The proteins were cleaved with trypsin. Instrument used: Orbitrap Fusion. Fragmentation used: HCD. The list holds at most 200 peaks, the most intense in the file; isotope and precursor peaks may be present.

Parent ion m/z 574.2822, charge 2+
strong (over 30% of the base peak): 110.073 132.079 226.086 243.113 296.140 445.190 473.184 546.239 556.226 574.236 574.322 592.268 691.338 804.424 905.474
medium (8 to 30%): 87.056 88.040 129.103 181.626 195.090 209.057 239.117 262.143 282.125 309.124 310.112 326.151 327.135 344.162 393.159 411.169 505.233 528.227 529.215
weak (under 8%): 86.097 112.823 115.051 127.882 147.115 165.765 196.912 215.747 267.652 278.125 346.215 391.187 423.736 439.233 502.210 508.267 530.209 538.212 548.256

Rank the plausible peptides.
{"NQTIVSGGEDK": "very strong"}

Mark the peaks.
y1 at 147.115; y2 at 262.143; y3 at 391.187; y5 at 505.233; y6 at 592.268; y7 at 691.338; y8 at 804.424; y9 at 905.474; b2 at 243.113; b3 at 344.162; y1-H2O at 129.103; y10-H2O++ at 508.267; b2-NH3 at 226.086; b3-H2O at 326.151; b3-NH3 at 327.135; b4-H2O at 439.233; a1 at 87.056; internal-GG at 115.051; imm L/I at 86.097; imm D at 88.040

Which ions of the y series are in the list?
y1, y2, y3, y5, y6, y7, y8 and y9.

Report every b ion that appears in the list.
b2 and b3.

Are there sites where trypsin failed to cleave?
No missed sites.